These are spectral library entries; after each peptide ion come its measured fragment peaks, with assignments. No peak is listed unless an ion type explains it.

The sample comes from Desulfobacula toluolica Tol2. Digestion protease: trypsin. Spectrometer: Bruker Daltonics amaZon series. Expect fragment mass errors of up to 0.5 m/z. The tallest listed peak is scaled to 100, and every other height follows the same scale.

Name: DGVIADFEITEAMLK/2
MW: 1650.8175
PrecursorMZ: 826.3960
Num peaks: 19
456.12 23 b(5)
462.25 31 y(4)
591.22 39 y(5)
634.81 53 y(11)++
718.26 23 b(7)
805.33 28 y(7)
817.40 100 precursor-H2O++
934.52 46 y(8)
935.56 18 y(8) 13C
960.54 41 b(9)
1061.45 60 b(10)
1081.61 44 y(9)
1190.56 38 b(11)
1196.81 54 y(10)
1261.55 21 b(12)
1267.76 49 y(11)
1380.57 75 y(12)
1392.52 22 b(13)
1505.73 47 b(14)
Match probability: 99%

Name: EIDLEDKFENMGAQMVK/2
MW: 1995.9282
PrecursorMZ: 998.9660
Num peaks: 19
505.25 3 y(4)
600.26 2 b(5)
633.39 3 y(6)
715.39 5 b(6)
716.23 2 b(6) 13C
764.44 4 y(7)
765.30 1 y(7) 13C
820.86 13 y(14)++
843.45 2 b(7)
878.42 15 y(8)
972.54 2 b(8)-H2O
990.37 100 precursor-H2O++
1119.57 3 b(9)
1120.54 2 b(9) 13C
1154.64 12 y(10)
1282.63 15 y(11)
1364.61 2 b(11)
1397.77 3 y(12)
1398.73 1 y(12) 13C
Match probability: 99%

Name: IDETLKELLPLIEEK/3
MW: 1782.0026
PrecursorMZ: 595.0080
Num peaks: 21
128.92 3 y(1)-H2O
228.84 5 b(2)
275.98 4 y(2)
364.67 70 y(6)++
518.33 5 y(4)
528.27 63 b(9)++
554.29 2 b(5)-H2O
572.08 5 b(5)
576.80 3 b(10)++
589.17 8 precursor-H2O+++
631.35 3 y(5)
689.85 7 b(12)++
710.21 2 y(6)-H2O
713.28 3 y(12)++
728.40 100 y(6)
754.35 6 b(13)++
811.37 5 b(7)-H2O
841.18 11 y(7)
942.41 31 b(8)
1037.42 15 b(9)-H2O
1055.55 23 b(9)
Match probability: 99%